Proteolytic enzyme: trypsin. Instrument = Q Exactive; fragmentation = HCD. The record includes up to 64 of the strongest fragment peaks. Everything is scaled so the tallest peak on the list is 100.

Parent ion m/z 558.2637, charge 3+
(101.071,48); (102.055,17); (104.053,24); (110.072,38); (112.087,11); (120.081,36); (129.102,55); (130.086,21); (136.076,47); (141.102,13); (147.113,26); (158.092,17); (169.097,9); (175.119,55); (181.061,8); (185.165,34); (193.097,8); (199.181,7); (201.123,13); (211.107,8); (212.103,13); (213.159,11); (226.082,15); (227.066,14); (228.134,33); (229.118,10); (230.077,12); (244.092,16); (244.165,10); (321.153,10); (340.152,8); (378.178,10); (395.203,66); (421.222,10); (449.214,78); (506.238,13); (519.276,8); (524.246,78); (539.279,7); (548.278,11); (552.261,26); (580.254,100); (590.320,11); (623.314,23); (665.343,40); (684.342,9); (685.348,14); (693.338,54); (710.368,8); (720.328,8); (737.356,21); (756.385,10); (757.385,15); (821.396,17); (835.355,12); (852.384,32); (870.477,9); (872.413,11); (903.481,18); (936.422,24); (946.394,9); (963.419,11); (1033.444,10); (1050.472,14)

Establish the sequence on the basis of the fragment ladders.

In neutral form, the 3+ precursor at m/z 558.2637 has a mass of 1671.769 Da.

y series (read from the C-terminus; start 19.018, water plus a proton):
y1 175.119: +156.101 = R
y3 395.203: +220.084 = possibly G + Y
y4 524.246: +129.043 = E
y5 623.314: +99.068 = V
y6 737.356: +114.042 = N
y7 852.384: +115.028 = D
Between the last y ion and the whole peptide (MH+): 820.39 = a stretch that the mass alone does not identify

Here is the b series, read from the N-terminus and starting from a proton (1.007):
b ion 449.214: +448.207 = a stretch that the mass alone does not identify
b ion 580.254: +131.040 = M
b ion 693.338: +113.084 = L/I
b ion 821.396: +128.058 = Q
b ion 936.422: +115.026 = D
b ion 1050.472: +114.050 = N

Result: [448.207]MLQDNVE[220.084]R, incomplete where a mass is shown. Leu and Ile weigh the same, so both are written L.

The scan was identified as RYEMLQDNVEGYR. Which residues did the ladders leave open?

Gap 448.207 -> RYE (448.207)
Gap 220.084 -> GY (220.085)
Peptide mass: 1671.768 Da (calculated).

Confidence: 99%
Labelled peaks: 101.071 imm. Q | 102.055 imm. E | 104.053 imm. M | 112.087 imm. R-NH3 | 136.076 imm. Y | 158.092 y(1)-NH3+ | 175.119 y(1)+ | 201.123 int(VE-CO) | 211.107 int(VE-H2O) | 229.118 int(VE) | 230.077 int(DN) | 244.092 int(QD) | 321.153 y(2)-NH3+ | 378.178 y(3)-NH3+ | 395.203 y(3)+ | 421.222 a(3)+ | 449.214 b(3)+ | 506.238 y(4)-H2O+ | 524.246 y(4)+ | 552.261 precursor-H2O+++ | 580.254 b(4)+ | 623.314 y(5)+ | 665.343 a(5)+ | 693.338 b(5)+ | 720.328 y(6)-NH3+ | 737.356 y(6)+ | 821.396 b(6)+ | 835.355 y(7)-NH3+ | 852.384 y(7)+ | 936.422 b(7)+ | 963.419 y(8)-NH3+ | 1033.444 b(8)-NH3+ | 1050.472 b(8)+